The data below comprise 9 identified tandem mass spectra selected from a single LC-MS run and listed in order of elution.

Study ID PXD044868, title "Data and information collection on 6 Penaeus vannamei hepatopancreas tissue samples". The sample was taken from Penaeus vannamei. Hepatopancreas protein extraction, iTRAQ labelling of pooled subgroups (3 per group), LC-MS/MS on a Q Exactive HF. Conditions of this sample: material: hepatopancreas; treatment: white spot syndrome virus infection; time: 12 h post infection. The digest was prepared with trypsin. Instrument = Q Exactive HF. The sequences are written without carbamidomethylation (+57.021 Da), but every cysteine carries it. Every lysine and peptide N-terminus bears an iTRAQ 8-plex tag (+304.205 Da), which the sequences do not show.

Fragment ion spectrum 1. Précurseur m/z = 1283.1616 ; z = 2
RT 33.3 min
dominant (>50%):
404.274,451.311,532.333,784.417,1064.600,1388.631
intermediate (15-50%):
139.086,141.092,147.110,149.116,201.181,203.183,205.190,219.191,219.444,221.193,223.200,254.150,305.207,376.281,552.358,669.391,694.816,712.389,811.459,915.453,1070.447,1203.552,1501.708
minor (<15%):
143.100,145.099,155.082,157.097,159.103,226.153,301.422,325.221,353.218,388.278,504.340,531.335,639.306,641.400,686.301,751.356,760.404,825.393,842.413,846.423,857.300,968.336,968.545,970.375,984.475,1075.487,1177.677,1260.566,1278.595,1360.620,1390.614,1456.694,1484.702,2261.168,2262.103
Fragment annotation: 155.082 is int PG, 157.097 is int GV, 254.150 is int PGV, 305.207 is tag ion, 376.281 is a1, 404.274 is b1, 451.311 is y1, 504.340 is a2, 532.333 is b2, 552.358 is y2, 641.400 is a3, 669.391 is b3, 686.301 is b9-NH3²⁺, 694.816 is b9²⁺, 712.389 is y3, 751.356 is b10²⁺, 784.417 is b4, 811.459 is y4, 915.453 is b5, 1064.600 is y7, 1075.487 is b6, 1177.677 is y8, 1203.552 is b7, 1260.566 is b8, 1360.620 is a9, 1388.631 is b9, 1501.708 is b10
Shortlist:
  VQHDMCQGQLPGVVCTK (confidence 99%)

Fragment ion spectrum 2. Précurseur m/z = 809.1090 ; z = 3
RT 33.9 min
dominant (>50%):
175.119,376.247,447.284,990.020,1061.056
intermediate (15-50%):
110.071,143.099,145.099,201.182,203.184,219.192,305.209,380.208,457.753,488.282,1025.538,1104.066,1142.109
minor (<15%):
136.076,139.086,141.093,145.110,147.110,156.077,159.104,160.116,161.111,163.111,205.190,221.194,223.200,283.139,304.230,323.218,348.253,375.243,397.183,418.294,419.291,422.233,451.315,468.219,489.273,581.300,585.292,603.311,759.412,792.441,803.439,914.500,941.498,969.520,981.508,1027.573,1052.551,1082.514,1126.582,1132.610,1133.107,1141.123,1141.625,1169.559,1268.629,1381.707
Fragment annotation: 175.119 is y1, 283.139 is int PGQ, 348.253 is a1, 376.247 is b1, 380.208 is y6²⁺, 397.183 is int PGQN, 419.291 is a2, 447.284 is b2, 468.219 is int PGQNA, 488.282 is y4, 581.300 is int PGQNAI, 585.292 is y5-H2O, 603.311 is y5, 759.412 is y6, 803.439 is parent-NH3³⁺, 914.500 is b7, 941.498 is y17²⁺, 969.520 is b16²⁺, 981.508 is y18-NH3²⁺, 990.020 is y18²⁺, 1025.538 is y19²⁺, 1027.573 is b8, 1082.514 is y9-NH3, 1169.559 is y10-NH3, 1268.629 is y11-NH3, 1381.707 is y12-NH3
Shortlist:
  AAPGQNAILVSPQDRDAIER (confidence 90%)

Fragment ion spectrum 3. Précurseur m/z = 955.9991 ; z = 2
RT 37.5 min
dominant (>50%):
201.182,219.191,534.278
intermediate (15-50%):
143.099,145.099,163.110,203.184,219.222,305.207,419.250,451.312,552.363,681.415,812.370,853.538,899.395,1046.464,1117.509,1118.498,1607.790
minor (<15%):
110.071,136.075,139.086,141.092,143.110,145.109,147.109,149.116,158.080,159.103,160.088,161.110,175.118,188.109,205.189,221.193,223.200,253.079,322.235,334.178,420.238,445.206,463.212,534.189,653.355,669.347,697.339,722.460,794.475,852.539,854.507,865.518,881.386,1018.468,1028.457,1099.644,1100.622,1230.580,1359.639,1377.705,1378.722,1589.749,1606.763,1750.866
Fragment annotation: 136.075 is Y immonium, 419.250 is b1, 451.312 is y1, 534.278 is b2, 552.363 is y2, 669.347 is a3, 681.415 is y3, 697.339 is b3, 794.475 is y4, 812.370 is b4, 865.518 is y5, 881.386 is b5-H2O, 899.395 is b5, 1018.468 is a6, 1028.457 is b6-H2O, 1046.464 is b6, 1099.644 is y7, 1117.509 is b7, 1230.580 is b8, 1359.639 is b9, 1377.705 is y9
Shortlist:
  NDYDSFAIETK (confidence 99%)

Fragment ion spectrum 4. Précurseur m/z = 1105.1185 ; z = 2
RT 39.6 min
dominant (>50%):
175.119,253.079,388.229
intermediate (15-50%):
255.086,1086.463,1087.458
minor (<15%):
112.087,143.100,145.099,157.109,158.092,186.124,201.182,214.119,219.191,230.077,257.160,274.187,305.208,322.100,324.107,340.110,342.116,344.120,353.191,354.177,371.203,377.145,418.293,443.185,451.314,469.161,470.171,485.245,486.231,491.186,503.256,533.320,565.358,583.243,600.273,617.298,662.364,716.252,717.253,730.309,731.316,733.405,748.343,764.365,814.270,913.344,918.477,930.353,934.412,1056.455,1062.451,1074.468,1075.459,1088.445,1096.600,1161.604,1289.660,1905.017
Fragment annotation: 305.208 is tag ion, 418.293 is b1, 451.314 is y1, 533.320 is b2, 565.358 is y2, 662.364 is b3, 733.405 is b4, 918.477 is b7, 1096.600 is parent-NH3²⁺, 1161.604 is b10, 1289.660 is b11
Shortlist:
  LDEAGGATAAQIEINK (confidence 90%)

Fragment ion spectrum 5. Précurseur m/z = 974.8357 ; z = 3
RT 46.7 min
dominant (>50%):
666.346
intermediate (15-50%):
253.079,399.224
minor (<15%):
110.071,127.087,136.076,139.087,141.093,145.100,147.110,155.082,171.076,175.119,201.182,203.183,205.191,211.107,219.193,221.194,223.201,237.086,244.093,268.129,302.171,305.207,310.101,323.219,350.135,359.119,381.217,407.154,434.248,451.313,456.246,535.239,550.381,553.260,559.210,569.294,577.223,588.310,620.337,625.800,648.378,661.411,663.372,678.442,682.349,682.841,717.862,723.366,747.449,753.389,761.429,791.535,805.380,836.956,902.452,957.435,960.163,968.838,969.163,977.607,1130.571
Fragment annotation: 175.119 is y1, 381.217 is y7²⁺, 588.310 is y10²⁺, 625.800 is b8²⁺, 663.372 is b3, 682.349 is b9²⁺, 717.862 is b10²⁺, 753.389 is b11²⁺, 761.429 is y7, 836.956 is y15²⁺, 968.838 is parent-H2O³⁺, 969.163 is parent-NH3³⁺, 1130.571 is y20²⁺
Shortlist:
  RSDMTPEELAALEREEFATGPLR (confidence 90%)

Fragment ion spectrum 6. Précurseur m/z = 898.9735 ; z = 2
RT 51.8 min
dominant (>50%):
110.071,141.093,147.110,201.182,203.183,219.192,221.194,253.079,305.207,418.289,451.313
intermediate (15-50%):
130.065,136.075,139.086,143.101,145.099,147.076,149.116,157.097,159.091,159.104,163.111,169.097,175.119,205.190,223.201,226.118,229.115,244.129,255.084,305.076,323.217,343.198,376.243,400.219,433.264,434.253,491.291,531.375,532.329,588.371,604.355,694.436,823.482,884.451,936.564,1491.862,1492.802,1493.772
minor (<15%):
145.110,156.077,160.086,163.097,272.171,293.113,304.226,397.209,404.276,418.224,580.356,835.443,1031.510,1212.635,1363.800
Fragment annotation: 136.075 is Y immonium, 159.091 is W immonium, 451.313 is y1, 491.291 is b1, 580.356 is y2, 884.451 is b4, 1031.510 is b5
Shortlist:
  WTYEFWEK (confidence 90%)

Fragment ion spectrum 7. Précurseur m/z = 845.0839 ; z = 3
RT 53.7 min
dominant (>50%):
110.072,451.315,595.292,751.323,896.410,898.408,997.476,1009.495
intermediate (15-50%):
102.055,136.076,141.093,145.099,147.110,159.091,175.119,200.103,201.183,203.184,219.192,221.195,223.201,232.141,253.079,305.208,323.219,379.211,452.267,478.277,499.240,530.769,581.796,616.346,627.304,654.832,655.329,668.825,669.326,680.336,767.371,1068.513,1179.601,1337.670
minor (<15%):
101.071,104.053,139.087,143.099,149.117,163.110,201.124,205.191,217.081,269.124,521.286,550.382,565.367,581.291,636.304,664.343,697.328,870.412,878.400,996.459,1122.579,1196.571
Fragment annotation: 101.071 is Q immonium, 102.055 is E immonium, 175.119 is y1, 232.141 is y2, 379.211 is y3, 478.277 is y4, 521.286 is b2, 581.796 is y11-NH3²⁺, 680.336 is y6, 767.371 is y7, 870.412 is a5, 878.400 is y8-H2O, 896.410 is y8, 898.408 is b5, 997.476 is b6, 1009.495 is y9, 1068.513 is b7, 1122.579 is y10, 1179.601 is y11, 1196.571 is b8, 1337.670 is y13
Shortlist:
  TDDDFVAQGTGLIESSDVFGR (confidence 99%)

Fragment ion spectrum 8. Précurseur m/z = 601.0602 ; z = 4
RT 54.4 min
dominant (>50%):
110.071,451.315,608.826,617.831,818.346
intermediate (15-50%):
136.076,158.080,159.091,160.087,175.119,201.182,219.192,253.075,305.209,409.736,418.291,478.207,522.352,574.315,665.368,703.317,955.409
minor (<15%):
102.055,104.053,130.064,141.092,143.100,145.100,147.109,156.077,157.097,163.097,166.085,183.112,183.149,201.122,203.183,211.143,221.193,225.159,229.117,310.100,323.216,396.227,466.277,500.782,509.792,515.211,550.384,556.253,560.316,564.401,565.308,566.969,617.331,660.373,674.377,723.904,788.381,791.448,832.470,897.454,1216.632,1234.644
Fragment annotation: 102.055 is E immonium, 104.053 is M immonium, 110.071 is H immonium, 136.076 is Y immonium, 175.119 is y1, 183.112 is int LS-H2O, 201.122 is int LS, 229.117 is int DL, 409.736 is b4²⁺, 466.277 is b5²⁺, 478.207 is y7²⁺, 509.792 is b6²⁺, 556.253 is y4, 565.308 is b7-H2O²⁺, 566.969 is b12³⁺, 574.315 is b7²⁺, 608.826 is b8-H2O²⁺, 617.831 is b8²⁺, 665.368 is b9-H2O²⁺, 674.377 is b9²⁺, 703.317 is y5, 723.904 is b10²⁺, 818.346 is y6, 955.409 is y7, 1234.644 is b8
Shortlist:
  RLEDLSESIVHDFSYMR (confidence 98%)

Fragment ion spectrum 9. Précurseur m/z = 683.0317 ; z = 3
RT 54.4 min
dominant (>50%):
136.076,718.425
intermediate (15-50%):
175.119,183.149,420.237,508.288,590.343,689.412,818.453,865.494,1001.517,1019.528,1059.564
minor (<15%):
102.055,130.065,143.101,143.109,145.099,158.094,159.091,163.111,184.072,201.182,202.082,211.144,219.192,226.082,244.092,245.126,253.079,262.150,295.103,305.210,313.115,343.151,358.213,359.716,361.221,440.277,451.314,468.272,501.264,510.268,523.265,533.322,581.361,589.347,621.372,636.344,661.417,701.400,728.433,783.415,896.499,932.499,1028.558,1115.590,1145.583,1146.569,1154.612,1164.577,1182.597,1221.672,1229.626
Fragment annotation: 102.055 is E immonium, 136.076 is Y immonium, 158.094 is y1-NH3, 175.119 is y1, 183.149 is int PI-CO, 184.072 is int NS-H2O, 202.082 is int NS, 211.144 is int PI, 226.082 is int EN-H2O, 244.092 is int EN, 245.126 is y2-NH3, 262.150 is y2, 305.210 is tag ion, 358.213 is int FPI, 359.716 is y6²⁺, 361.221 is y3, 420.237 is b1, 508.288 is y4, 533.322 is b2, 590.343 is b3, 621.372 is y5, 661.417 is a4, 689.412 is b4, 701.400 is y6-NH3, 718.425 is y6, 818.453 is b5, 865.494 is y7, 932.499 is b6, 1001.517 is b7-H2O, 1019.528 is b7, 1028.558 is y8, 1115.590 is y9, 1164.577 is b8-H2O, 1182.597 is b8, 1229.626 is y10
Shortlist:
  DLGVENSYFPIFVSR (confidence 99%)
Likely interfering peptide: YLFLFSNR, charge 2, m/z 682.39; its peaks: 523.265 is y4, 581.361 is b2, 636.344 is y5, 728.433 is b3, 783.415 is y6, 896.499 is y7